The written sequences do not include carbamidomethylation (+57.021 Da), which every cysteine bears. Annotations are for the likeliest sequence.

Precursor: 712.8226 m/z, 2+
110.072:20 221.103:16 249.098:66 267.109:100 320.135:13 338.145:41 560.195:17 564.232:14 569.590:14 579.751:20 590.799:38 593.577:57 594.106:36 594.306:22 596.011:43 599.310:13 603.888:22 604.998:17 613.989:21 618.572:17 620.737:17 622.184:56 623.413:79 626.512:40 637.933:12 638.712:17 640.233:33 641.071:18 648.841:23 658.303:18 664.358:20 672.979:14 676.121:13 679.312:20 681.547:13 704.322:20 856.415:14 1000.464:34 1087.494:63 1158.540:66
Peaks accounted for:
m/z 856.42: y9
m/z 1000.46: y11
m/z 1087.49: y12
m/z 1158.54: y13
m/z 267.11: b2
m/z 338.15: b3
m/z 249.10: b2-H2O
m/z 320.14: b3-H2O
m/z 110.07: Imm-H
Interpretation: EHASGSGAQSEAAGR(+10) [0.90]
Formula: C48[13C]6H87N17[15N]4O24
Theoretical neutral mass: 1423.6316 Da
Backbone bonds with an ion: 4 of 14
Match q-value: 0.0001
Protein match: Nuclear mitotic apparatus protein 1 (NUMA1, Q14980)
Location: 1100-1114
Organism: Homo sapiens
Observed mass: 1423.631 Da

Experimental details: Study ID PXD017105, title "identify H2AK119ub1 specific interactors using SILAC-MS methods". Sample species: Homo sapiens. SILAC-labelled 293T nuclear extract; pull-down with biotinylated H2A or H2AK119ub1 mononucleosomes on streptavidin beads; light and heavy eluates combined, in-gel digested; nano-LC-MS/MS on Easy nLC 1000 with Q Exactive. Experimental condition: strain: HEK293T; material: nuclear extract pull-down; extract: mononucleosome pull-down, in-gel digest; bait: H2AK119ub1 mononucleosome and unmodified H2A mononucleosome mixed. The digest was prepared with trypsin. Data were collected with HCD fragmentation on Q Exactive.